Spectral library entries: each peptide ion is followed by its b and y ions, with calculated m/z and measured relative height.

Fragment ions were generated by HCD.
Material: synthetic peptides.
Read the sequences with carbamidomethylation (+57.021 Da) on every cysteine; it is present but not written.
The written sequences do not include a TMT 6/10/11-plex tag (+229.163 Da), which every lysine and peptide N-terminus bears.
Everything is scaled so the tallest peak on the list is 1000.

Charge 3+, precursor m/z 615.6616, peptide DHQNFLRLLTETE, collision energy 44
148.0604|920(y1) 241.6317|120(b2^2+) 249.1081|350(y2) 305.6609|250(b3^2+) 345.1971|1000(b1) 362.6824|480(b4^2+)
436.2166|320(b5^2+) 482.2561|620(b2) 492.7587|80(b6^2+) 570.8092|550(b7^2+) 610.3146|150(b3) 627.3513|230(b8^2+)
683.8933|70(b9^2+) 724.3575|130(b4) 734.4171|70(b10^2+) 861.4677|20(y7) 871.4260|90(b5) 974.5517|40(y8)
984.5101|100(b6)

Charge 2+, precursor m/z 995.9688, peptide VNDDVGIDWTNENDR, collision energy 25
175.1190|564(y1) 290.1459|51(y2) 329.2386|308(b1) 404.1888|154(y3) 443.2816|128(b2) 533.2314|51(y4)
558.3085|615(b3) 647.2744|51(y5) 673.3354|769(b4) 748.3220|77(y6) 772.4039|205(b5) 829.4253|154(b6)
934.4013|1000(y7) 942.5094|179(b7)

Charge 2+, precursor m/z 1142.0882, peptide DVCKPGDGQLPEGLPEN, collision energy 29
262.1034|50(y2) 345.1971|110(b1) 359.1561|900(y3) 444.2656|50(b2) 472.2402|40(y4) 604.2962|40(b3)
644.3420|20(b8^2+) 708.3713|320(b9^2+) 755.3570|280(y7) 764.9133|720(b10^2+) 813.4397|70(b11^2+) 868.4411|40(y8)
877.9610|340(b12^2+) 906.4717|800(b13^2+) 961.5541|240(b4) 963.0138|1000(b14^2+) 1011.5402|20(b15^2+) 1053.5211|30(y10)
1076.0614|130(b16^2+) 1115.6283|10(b6) 1230.6553|320(b7) 1287.6768|20(b8) 1322.6223|20(y13) 1415.7354|130(b9)
1528.8193|210(b10) 1754.9148|10(b12) 1811.9362|30(b13) 1925.0203|70(b14)

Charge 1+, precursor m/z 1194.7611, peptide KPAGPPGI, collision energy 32
286.1761|30(y3) 383.2289|160(y4) 440.2504|80(y5) 587.4281|1000(b1) 608.3402|300(y7) 684.4809|30(b2)
755.5180|170(b3) 812.5394|320(b4) 909.5922|30(b5) 1063.6664|30(b7)